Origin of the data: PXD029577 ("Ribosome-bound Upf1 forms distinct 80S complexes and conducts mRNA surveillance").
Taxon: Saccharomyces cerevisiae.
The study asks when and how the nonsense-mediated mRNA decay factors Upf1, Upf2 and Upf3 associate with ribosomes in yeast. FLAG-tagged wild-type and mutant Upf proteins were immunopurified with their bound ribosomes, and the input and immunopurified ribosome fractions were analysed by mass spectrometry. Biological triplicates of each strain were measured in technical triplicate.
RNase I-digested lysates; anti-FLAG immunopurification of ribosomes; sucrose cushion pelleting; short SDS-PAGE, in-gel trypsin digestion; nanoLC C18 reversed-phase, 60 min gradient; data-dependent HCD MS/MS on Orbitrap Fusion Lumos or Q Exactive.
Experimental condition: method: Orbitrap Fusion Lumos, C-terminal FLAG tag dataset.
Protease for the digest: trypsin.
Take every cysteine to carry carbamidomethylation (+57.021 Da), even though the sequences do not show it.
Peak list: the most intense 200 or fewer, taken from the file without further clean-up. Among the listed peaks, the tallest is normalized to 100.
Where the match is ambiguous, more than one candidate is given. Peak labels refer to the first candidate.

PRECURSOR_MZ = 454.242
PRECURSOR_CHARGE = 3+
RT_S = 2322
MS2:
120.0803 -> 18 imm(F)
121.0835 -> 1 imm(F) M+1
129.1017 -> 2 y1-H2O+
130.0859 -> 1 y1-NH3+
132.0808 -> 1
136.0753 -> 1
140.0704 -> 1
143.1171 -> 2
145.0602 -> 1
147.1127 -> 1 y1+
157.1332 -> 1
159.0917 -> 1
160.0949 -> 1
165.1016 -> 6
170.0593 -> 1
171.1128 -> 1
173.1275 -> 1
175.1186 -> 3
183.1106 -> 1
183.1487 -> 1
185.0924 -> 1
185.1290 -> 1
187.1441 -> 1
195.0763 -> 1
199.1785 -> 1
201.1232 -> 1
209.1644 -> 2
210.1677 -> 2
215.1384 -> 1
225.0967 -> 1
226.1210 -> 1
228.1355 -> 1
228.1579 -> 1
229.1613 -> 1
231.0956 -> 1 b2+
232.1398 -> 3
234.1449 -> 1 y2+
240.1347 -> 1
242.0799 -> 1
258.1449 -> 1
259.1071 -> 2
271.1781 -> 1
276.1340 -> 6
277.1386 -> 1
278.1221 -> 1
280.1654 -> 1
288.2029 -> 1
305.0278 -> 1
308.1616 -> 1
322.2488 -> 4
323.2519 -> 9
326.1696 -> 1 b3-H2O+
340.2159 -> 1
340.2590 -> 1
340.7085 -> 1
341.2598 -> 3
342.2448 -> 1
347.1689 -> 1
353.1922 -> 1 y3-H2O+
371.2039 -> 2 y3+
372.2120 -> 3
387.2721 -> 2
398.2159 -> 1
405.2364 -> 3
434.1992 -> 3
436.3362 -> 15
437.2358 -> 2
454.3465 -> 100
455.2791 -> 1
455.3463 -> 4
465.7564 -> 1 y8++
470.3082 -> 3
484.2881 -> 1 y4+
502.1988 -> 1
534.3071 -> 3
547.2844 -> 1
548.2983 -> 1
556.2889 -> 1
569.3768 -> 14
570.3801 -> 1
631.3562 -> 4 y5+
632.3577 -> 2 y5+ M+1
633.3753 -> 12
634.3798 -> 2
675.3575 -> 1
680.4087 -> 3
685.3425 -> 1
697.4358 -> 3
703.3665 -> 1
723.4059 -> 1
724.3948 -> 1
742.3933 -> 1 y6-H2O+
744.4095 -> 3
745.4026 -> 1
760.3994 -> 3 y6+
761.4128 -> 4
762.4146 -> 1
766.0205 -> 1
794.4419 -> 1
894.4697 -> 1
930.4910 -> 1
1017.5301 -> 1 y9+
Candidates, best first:
1. ETLSGLEFLHSK (0.99)
PTMs: none | Chemical formula: C61H97N15O20 | Matched intensity: 14% | Cleavages seen: 9 of 11 | Protein match: Serine/threonine-protein kinase STE20 (STE20, Q03497) | Species: Saccharomyces cerevisiae | Precursor neutral mass: 1359.704 Da | Residues the ladder does not order: E1-T2, G5-L6